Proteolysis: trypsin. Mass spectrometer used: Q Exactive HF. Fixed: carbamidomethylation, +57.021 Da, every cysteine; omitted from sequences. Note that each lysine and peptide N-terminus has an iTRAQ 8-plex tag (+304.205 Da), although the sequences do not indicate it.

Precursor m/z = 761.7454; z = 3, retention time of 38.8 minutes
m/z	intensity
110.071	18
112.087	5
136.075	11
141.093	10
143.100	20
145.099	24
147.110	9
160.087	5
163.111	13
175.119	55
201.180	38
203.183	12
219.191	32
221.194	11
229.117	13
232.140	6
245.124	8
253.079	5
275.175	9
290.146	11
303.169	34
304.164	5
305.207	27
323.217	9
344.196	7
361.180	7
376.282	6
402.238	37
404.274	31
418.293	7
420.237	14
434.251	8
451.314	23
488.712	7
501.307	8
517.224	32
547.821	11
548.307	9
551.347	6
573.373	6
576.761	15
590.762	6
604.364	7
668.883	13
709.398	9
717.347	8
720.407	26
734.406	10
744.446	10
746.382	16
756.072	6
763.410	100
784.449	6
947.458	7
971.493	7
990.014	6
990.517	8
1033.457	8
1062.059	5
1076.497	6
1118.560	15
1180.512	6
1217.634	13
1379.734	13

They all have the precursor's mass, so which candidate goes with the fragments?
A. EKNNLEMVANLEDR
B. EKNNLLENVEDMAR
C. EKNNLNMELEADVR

(A)
Matches among the b and y ions: 10 for A, 5 for B and 5 for C.

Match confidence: firm
Annotation: 175.119 -> y1, 290.146 -> y2, 717.347 -> y6, 947.458 -> y8, 1076.497 -> y9, 434.251 -> b1, 547.821 -> b4^2, 604.364 -> b5^2, 668.883 -> b6^2, 734.406 -> b7^2, 756.072 -> precursor-17^3, 112.087 -> immonium R-17